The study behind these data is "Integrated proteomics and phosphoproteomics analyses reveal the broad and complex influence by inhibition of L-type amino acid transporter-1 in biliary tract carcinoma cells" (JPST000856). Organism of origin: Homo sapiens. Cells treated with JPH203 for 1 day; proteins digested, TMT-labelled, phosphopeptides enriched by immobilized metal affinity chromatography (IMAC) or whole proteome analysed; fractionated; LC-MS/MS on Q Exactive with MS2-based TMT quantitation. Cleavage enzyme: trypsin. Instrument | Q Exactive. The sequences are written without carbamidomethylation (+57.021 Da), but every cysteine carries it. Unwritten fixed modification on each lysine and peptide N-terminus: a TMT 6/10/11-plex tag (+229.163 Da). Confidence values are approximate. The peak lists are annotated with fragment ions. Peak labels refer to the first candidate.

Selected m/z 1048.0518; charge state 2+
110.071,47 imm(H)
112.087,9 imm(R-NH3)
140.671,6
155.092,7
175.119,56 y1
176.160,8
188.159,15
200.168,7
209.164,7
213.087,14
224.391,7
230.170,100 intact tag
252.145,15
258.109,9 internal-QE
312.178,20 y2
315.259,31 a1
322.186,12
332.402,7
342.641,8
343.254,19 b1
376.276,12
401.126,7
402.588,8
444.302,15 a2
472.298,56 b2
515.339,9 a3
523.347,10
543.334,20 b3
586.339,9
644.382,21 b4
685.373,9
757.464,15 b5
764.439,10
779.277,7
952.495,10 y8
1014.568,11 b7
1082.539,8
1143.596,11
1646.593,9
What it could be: {"LEATLQEEAAIQQEHR": "99%"}
PTMs: only the fixed ones | Chemical formula: C86[13C]4H148N25[15N]O31 | Calculated monoisotopic mass: 2094.0908 Da | Mass error: -0.9 ppm | Explained intensity: 68% | Backbone bonds with an ion: 9 of 15 | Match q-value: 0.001 | Protein match: Mitochondrial proton/calcium exchanger protein (LETM1, O95202) | Observed mass: 2094.089 Da